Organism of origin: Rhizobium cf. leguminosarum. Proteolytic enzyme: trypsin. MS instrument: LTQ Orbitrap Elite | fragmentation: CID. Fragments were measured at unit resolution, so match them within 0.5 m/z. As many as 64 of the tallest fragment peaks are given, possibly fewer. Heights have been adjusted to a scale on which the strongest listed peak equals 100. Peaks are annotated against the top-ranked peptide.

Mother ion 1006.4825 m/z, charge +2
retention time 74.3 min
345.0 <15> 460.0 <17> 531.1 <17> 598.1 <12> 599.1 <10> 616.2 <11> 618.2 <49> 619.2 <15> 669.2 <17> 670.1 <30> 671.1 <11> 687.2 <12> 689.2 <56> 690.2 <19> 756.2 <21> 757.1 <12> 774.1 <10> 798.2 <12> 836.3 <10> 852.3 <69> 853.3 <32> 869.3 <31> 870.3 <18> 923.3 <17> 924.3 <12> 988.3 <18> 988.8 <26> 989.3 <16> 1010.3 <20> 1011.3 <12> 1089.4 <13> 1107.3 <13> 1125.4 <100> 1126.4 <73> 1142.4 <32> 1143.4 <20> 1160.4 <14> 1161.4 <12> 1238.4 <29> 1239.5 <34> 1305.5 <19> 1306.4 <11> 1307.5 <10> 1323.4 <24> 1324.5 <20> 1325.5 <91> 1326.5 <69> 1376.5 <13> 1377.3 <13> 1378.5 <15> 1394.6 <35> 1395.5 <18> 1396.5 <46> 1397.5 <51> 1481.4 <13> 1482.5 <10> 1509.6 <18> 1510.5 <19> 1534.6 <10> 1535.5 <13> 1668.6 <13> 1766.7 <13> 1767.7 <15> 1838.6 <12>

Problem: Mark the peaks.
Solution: y4+ (460.0), y5+ (531.1), y6+ (618.2), y7+ (689.2), y8+ (852.3), y9+ (923.3), y10+ (1010.3), y11+ (1125.4), y12+ (1238.4), y13+ (1325.5), y14+ (1396.5), y15+ (1509.6), b3+ (345.0), b6+ (616.2), b7+ (687.2), b8+ (774.1), b11+ (1089.4), b12+ (1160.4), b13+ (1323.4), b14+ (1394.6), b15+ (1481.4), b18+ (1766.7), y11-H2O+ (1107.3), y14-H2O+ (1378.5), b6-H2O+ (598.1), b7-H2O+ (669.2), b7-NH3+ (670.1), b8-H2O+ (756.2), b9-H2O+ (869.3), b12-H2O+ (1142.4), b13-H2O+ (1305.5), b14-H2O+ (1376.5), b16-H2O+ (1534.6), b16-NH3+ (1535.5), y6+ isotope (619.2), b7-NH3+ isotope (671.1), y7+ isotope (690.2), y8+ isotope (853.3), y9+ isotope (924.3), y10+ isotope (1011.3), y11+ isotope (1126.4), b12+ isotope (1161.4), b13+ isotope (1324.5), y13+ isotope (1326.5), b14-H2O+ isotope (1377.3), b14+ isotope (1395.5), b15+ isotope (1482.5), y15+ isotope (1510.5), b18+ isotope (1767.7)

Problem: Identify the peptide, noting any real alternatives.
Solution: NTESALASLDSAYASADVAR - very high

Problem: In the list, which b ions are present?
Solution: b3, b6, b7, b8, b11, b12, b13, b14, b15 and b18.

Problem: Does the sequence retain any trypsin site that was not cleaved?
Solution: None present.

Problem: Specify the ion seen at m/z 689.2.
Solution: The peak at m/z 689.2 is assigned to y7+, which represents the last 7 residues (ASADVAR), charge 1+.

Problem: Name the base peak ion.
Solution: Peak m/z 1125.4 -> y11+: the last 11 residues (DSAYASADVAR), charge 1+.